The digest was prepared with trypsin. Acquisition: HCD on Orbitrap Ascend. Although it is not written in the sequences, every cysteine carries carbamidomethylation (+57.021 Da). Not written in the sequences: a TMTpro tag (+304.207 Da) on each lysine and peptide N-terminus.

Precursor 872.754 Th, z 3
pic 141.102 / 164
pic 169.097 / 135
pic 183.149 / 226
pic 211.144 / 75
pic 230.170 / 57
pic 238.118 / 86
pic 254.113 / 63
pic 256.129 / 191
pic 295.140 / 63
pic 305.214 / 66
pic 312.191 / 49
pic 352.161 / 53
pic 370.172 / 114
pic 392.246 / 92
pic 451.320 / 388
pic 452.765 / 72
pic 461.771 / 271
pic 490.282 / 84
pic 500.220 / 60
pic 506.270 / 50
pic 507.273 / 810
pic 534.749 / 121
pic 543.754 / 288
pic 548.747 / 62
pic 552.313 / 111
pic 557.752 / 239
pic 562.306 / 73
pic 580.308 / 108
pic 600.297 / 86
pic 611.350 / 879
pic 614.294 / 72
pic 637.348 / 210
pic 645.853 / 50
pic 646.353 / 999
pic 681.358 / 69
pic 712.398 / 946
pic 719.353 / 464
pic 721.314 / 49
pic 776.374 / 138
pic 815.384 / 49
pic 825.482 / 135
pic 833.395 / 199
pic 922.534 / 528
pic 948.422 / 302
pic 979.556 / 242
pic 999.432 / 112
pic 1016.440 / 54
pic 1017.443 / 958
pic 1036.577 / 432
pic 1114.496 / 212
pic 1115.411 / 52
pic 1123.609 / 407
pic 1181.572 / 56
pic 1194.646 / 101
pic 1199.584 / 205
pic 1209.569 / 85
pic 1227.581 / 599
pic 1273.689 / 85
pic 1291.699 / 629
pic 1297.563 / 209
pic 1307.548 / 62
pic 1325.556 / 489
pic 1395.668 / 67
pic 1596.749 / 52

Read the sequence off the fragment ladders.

From precursor m/z 872.754 and charge 3+, the neutral mass comes to 2615.240 Da.

The y series is read from the C-terminus and starts from water plus a proton (19.018):
y1 451.320: +432.302 = K(+304.21)
y2 611.350: +160.030 = C(+57.02)
y3 712.398: +101.048 = T
y4 825.482: +113.084 = L/I
y5 922.534: +97.052 = P
y6 979.556: +57.022 = G
y7 1036.577: +57.021 = G
y8 1123.609: +87.032 = S
y9 1194.646: +71.037 = A
y10 1291.699: +97.053 = P
Intact peptide (MH+) less the final y ion: 1324.55 = residues left unassigned

With a proton (1.007) as the starting point, the b ladder from the N-terminus reads:
b1 392.246: +391.239 = S with the terminal +304.21
b2 507.273: +115.027 = D
b4 719.353: +212.080 = a gap that may be D + P (this step gives no order)
b5 776.374: +57.021 = G
b6 833.395: +57.021 = G
b7 948.422: +115.027 = D
b8 1115.411: +166.989 = S(+79.97)
b10 1325.556: +210.145 = a gap that may be L/I + P (this step gives no order)

What the steps support is SD[gap 212.080]GGDS(+79.97)[gap 210.145]PASGGPLTCK; they leave the rest open. Read L as L or I.

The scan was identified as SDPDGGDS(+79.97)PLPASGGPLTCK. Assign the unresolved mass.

The gap of 212.080 is PD, calculated 212.080.
The gap of 210.145 is PL, calculated 210.137.
Total: 2615.244 Da calculated, 2615.240 Da from the precursor.

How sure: firm, 99%
What each peak is:
- y10^2+, 646.35
- b8-98, 1017.44
- y3, 712.40
- y2, 611.35
- b2, 507.27
- y10, 1291.70
- b10-98, 1227.58
- y5, 922.53
- b10, 1325.56
- b4, 719.35
- y7, 1036.58
- y8, 1123.61
- y1, 451.32
- b7, 948.42
- y5^2+, 461.77
- y6, 979.56
- int. PL-28, 183.15
- b9-98, 1114.50
- y10-18^2+, 637.35
- a10, 1297.56
- b6, 833.40
- int. PAS, 256.13
- int. PA-28, 141.10
- b5, 776.37
- int. PA, 169.10
- y4, 825.48
- int. PASGG, 370.17
- y9, 1194.65
- b1, 392.25
- int. PAS-18, 238.12
- y10-18, 1273.69
- y6^2+, 490.28
- int. PL, 211.14
- y8^2+, 562.31
- y5-18^2+, 452.77
- b12-98, 1395.67
- tag ion, 305.21
- b10-18, 1307.55
- b15-98, 1596.75
- b8, 1115.41
- int. PLT, 312.19
- b6-18, 815.38